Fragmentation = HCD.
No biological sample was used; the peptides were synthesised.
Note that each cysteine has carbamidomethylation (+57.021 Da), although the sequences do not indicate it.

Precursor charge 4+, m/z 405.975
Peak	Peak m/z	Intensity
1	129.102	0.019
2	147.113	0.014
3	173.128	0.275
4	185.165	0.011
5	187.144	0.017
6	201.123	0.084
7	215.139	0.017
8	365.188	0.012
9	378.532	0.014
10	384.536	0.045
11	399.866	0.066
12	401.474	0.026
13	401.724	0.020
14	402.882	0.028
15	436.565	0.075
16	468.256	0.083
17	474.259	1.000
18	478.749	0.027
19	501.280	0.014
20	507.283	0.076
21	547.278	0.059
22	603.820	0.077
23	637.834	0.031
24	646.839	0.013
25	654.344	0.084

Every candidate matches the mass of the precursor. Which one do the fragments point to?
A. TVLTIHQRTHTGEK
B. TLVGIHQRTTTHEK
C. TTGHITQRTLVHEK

TVLTIHQRTHTGEK, choice A.

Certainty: very high
Fragment assignments: 129.102: y1-18, 147.113: y1, 173.128: a2, 187.144: internal LT-28, 201.123: b2, 215.139: internal LT, 365.188: y9^3, 401.474: p-18^4, 401.724: p-18^4 iso1, 402.882: y10^3, 436.565: y11^3, 474.259: y12^3, 478.749: y8^2, 507.283: y13^3, 547.278: y9^2, 603.820: y10^2, 654.344: y11^2